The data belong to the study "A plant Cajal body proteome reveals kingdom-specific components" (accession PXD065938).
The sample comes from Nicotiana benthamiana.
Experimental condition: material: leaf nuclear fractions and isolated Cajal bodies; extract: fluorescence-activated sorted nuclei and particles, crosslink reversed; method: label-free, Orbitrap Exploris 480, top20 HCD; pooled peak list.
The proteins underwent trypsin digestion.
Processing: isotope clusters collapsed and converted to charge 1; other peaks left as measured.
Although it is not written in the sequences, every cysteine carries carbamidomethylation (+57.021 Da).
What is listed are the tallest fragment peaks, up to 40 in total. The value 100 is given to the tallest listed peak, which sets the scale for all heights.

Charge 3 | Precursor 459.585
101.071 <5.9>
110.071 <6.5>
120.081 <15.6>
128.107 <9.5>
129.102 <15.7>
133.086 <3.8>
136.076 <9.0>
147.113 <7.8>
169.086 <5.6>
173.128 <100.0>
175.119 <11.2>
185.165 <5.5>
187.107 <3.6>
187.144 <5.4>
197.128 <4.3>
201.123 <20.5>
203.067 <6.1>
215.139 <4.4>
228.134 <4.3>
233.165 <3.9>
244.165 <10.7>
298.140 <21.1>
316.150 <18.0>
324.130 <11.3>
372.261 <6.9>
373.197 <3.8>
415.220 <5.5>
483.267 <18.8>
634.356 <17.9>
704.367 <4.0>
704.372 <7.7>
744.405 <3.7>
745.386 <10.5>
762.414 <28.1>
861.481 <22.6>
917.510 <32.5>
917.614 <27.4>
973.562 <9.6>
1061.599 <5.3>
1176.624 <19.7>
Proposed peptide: SIDSLVQFDKPK, 99%
Chemical formula: C62H101N15O20
Calculated mass: 1375.7347 Da
Bond coverage: 8 of 11
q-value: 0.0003
Measured neutral mass: 1375.733 Da
Stretches of unproven order: S1-I2, S4-L5, F8-D9
Annotation:
a(2): 173.13
y(6): 762.41
y(7): 861.48
b(3)-H2O: 298.14
b(2): 201.12
y(10): 1176.62
b(3): 316.15
y(5): 634.36
y(1)-H2O: 129.10
Imm-F: 120.08
y(2): 244.17
y(6)-NH3: 745.39
y(1): 147.11
y(3): 372.26
int. DS: 203.07
Imm-Q: 101.07
int. DSLV: 415.22
y(9): 1061.60
int. VQ: 228.13
y(6)-NH3(2+): 373.20
y(6)-H2O: 744.41